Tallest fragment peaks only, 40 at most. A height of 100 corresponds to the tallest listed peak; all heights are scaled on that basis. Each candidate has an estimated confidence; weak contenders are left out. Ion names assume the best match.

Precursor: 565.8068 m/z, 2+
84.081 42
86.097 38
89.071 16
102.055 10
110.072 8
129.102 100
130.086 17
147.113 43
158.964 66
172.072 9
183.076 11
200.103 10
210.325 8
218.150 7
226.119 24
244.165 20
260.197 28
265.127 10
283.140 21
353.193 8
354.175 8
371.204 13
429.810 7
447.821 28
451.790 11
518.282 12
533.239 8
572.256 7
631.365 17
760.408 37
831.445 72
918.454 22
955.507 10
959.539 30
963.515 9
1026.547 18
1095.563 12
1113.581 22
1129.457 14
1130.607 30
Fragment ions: 147.113 -> y1+ +K, 260.197 -> y2+ +L, 518.282 -> y4+ +EE, 631.365 -> y5+ +I, 760.408 -> y6+ +E, 831.445 -> y7+ +A, 959.539 -> y8+ +K, 172.072 -> b2+ +GN, 371.204 -> b4+ +KA, 129.102 -> y1-H2O+, 130.086 -> y1-NH3+, 283.140 -> b3-NH3+, 353.193 -> b4-H2O+, 354.175 -> b4-NH3+, 1130.607 -> precursor+, 84.081 -> Imm-K-NH3, 86.097 -> Imm-L/I, 102.055 -> Imm-E
Interpretation: GNKAEIEELK (very high, 99%)
Calculated monoisotopic mass: 1129.5979 Da; Precursor mass error: +1.0 ppm; Intensity explained: 60%; Bond coverage: 7 of 9; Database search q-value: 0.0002; Organism: Nitrososphaera viennensis; Measured neutral mass: 1129.599 Da; Residues the ladder does not order: G1-N2

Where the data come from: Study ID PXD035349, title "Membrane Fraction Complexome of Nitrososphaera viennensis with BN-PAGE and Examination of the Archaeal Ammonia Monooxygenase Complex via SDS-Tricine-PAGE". The sample originates from Nitrososphaera viennensis EN76. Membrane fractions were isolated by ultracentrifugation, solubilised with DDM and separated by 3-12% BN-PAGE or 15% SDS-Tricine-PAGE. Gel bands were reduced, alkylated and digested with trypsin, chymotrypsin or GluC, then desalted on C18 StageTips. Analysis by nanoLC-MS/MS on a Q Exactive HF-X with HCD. Conditions of this sample: strain: EN76; material: membrane fraction; medium: freshwater medium with ammonium chloride and pyruvate; setting: continuous bioreactor culture; extract: n-dodecyl-beta-D-maltoside solubilised membrane proteins, gel bands. Protease for the digest: trypsin. Processing: isotope clusters collapsed and converted to charge 1; other peaks left as measured.